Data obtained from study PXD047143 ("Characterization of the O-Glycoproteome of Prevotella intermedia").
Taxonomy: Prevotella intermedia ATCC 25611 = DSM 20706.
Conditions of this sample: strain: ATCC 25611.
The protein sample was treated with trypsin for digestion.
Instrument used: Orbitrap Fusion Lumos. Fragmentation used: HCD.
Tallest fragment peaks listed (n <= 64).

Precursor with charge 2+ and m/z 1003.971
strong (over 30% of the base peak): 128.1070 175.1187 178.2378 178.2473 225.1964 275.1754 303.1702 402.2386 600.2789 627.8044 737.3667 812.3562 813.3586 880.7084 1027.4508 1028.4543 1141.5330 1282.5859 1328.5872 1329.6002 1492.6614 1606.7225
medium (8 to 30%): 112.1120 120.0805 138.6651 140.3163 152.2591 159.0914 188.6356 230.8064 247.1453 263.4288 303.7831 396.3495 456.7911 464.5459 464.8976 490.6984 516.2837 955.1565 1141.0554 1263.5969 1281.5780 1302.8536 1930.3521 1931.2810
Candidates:
1) [Acetyl]-LFVNYGMLSQPDFYDR (90%)
Formula: C93H131N21O27S
Theoretical neutral mass: 2005.9244 Da
Matched intensity: 35%
Bonds covered: 8 of 15
Observed mass: 2005.927 Da
Order not shown by the fragments: L1-F2, G6-L8, S9-Q10, P11-D12, F13-D15
Annotated peaks: [(120.0805, "imm(F)"), (128.1070, "a1"), (175.1187, "y1"), (275.1754, "a2"), (303.1702, "b2"), (402.2386, "b3"), (516.2837, "b4"), (600.2789, "y4"), (812.3562, "y6"), (813.3586, "y6 M+1"), (1027.4508, "y8"), (1328.5872, "y11")]